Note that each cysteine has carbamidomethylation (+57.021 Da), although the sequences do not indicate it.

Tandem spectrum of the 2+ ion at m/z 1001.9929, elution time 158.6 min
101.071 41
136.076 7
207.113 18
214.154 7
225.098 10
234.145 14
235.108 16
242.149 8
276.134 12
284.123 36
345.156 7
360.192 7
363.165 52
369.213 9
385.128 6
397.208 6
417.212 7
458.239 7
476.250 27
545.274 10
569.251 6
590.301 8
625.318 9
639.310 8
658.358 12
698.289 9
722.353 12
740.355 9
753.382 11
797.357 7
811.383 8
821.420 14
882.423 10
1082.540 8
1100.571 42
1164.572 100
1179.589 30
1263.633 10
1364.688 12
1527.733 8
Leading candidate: SFQIYTVPWQGTM[Oxidation]TLSK
Match confidence: 0.90
Elemental formula: C92H139N21O27S | Mass error: -7.9 ppm | Share of listed intensity explained: 68% | Cleavages seen: 8 of 16 | Order taken from the database: S1-F2, P8-Q10, G11-L15, S16-K17
Labelled peaks:
imm. Q 101.071
imm. Y 136.076
a2 207.113
int. QI-CO 214.154
y2 234.145
b2 235.108
int. QI 242.149
int. FQ 276.134
b3-H2O 345.156
b3 363.165
b4-H2O 458.239
b4 476.250
b5 639.310
b6-H2O 722.353
b6 740.355
y7 753.382
b7-H2O 821.420
y10-CH4SO 1100.571
y10 1164.572
y11 1263.633
y12 1364.688

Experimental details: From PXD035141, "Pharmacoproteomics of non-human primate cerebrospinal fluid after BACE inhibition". The specimen is from Macaca mulatta. The sample: material: cerebrospinal fluid. Protein digestion was performed with trypsin. For these measurements the instrument was Q Exactive and fragmentation was done by HCD.